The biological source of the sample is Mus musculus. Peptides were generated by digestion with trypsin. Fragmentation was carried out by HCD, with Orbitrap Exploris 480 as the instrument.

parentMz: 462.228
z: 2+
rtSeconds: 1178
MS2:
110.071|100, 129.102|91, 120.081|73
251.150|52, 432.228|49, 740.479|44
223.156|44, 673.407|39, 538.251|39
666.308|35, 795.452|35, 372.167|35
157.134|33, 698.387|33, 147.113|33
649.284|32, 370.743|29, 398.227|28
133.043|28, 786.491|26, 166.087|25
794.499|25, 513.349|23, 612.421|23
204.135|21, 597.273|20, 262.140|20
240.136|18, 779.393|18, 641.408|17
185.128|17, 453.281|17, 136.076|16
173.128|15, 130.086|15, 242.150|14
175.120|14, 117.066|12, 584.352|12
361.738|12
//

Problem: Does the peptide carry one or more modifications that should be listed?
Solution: None to report.

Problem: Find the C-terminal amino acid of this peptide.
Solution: Residue: lysine (K).

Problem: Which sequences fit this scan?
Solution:
1) GSLQFEDK (prob. 0.99)

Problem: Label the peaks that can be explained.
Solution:
- 117.066: a2
- 120.081: imm F
- 129.102: y1-H2O
- 130.086: y1-NH3
- 147.113: y1
- 240.136: b3-H2O
- 262.140: y2
- 538.251: y4
- 649.284: y5-NH3
- 666.308: y5
- 779.393: y6

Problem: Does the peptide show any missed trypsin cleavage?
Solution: There are none.

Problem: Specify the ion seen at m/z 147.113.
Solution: That peak, m/z 147.113, is y1: the last residue (K), charge 1+.